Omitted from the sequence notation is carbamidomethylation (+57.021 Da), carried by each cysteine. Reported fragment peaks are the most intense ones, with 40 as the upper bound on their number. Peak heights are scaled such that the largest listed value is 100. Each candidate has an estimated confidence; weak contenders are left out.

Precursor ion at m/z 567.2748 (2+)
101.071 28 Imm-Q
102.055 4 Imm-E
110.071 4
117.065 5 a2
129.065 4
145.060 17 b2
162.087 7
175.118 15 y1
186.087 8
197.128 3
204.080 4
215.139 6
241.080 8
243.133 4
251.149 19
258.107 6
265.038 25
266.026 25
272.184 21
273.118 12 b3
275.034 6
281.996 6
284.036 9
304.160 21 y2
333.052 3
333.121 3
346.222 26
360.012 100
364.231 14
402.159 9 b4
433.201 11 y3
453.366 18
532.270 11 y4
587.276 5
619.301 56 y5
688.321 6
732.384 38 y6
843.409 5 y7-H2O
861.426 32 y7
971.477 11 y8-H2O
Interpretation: SGQELSVEER (prob. 99%)
Mods: none
Monoisotopic mass: 1132.5360 Da
Error: -0.9 ppm
Intensity explained: 45%
Bond coverage: 8 of 9
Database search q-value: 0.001
Precursor neutral mass: 1132.535 Da
Residues the ladder does not order: S1-G2

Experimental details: Sample organism: Saccharomycopsis capsularis. Conditions of this sample: strain: NRRL Y-17639; genotype: tRNA-Leu(CAG) deletion; material: cells; treatment: sporulation condition; medium: YM agar; time: 24 days at 25 °C. Proteolysis: trypsin. Acquired on Q Exactive. Note that fragments of known charge are reported as if singly charged.